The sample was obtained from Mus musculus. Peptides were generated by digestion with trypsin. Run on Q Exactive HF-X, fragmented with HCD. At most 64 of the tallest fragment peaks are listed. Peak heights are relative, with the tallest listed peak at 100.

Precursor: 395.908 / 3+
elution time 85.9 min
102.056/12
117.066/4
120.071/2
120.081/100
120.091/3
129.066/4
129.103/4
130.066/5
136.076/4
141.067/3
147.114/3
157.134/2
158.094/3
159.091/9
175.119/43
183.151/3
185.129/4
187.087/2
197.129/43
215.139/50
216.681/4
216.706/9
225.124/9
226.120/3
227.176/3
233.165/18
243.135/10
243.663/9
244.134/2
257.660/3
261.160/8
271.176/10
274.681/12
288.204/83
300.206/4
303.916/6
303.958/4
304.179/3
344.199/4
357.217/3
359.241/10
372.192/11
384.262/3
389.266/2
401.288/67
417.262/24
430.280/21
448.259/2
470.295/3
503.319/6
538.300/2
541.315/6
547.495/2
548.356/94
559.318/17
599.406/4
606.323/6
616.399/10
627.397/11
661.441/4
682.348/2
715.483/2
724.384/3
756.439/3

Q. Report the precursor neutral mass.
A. 1184.702 Da, from (m/z − 1.00728) × 3.

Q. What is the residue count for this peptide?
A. 10 residues in total.

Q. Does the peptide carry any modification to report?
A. No, there is none to report.

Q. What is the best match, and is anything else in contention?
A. FRLPLEAALR (confidence 99%)

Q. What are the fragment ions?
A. y1 (175.119) | y2 (288.204) | y3 (359.241) | y4 (430.280) | y5 (559.318) | b2 (304.179) | b3 (417.262) | b4^2 (257.660) | b5 (627.397) | b6 (756.439) | y1-NH3 (158.094) | y2-NH3 (271.176) | y5-H2O (541.315) | a3 (389.266) | a5 (599.406) | internal AL-CO (157.134) | internal AL (185.129) | internal LE-CO (215.139) | internal LE-H2O (225.124) | internal LE (243.135) | immonium E (102.056) | immonium F (120.081)

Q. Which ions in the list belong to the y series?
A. y1, y2, y3, y4 and y5.

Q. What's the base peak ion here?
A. That peak, m/z 120.081, is immonium F: the immonium ion of phenylalanine.

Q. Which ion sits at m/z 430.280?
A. mz=430.280; ion=y4; description=the last 4 residues (AALR), charge 1+